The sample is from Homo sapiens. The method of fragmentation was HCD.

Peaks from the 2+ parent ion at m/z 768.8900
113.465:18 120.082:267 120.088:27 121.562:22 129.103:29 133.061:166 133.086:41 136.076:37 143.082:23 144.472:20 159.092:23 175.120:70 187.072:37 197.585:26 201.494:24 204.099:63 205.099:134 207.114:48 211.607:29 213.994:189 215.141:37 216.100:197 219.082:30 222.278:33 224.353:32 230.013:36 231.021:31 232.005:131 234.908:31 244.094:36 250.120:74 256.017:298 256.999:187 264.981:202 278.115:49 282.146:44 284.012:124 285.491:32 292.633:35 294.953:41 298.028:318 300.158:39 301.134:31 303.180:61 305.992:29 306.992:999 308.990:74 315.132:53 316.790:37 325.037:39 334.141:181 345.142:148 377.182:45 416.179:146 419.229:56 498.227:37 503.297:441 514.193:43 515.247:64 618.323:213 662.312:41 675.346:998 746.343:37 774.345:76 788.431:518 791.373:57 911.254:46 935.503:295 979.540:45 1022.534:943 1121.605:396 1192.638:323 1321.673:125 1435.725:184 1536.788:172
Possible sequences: {"TNEAVSFLGDSLQR": "high, 99%"}
PTMs: none
Elemental formula: C65H105N19O24
Calculated monoisotopic mass: 1535.7580 Da
Error: +4.9 ppm
Bond coverage: 12 of 13
Protein match: Protein furry homolog-like (FRYL, O94915)
Neutral mass: 1535.765 Da
Residues whose order the peaks leave open: S11-L12
Ion assignments:
* 675.346 = y6
* 1022.534 = y9
* 788.431 = y7
* 503.297 = y4
* 1121.605 = y10
* 1192.638 = y11
* 935.503 = y8
* 120.082 = Imm-F
* 618.323 = y5
* 216.100 = b2
* 1435.725 = y13
* 345.142 = b3
* 416.179 = b4
* 1321.673 = y12
* 175.120 = y1
* 515.247 = b5
* 303.180 = y2
* 315.132 = internal NEA
* 282.146 = internal EAV-18
* 300.158 = internal EAV
* 498.227 = b5-17
* 244.094 = internal NE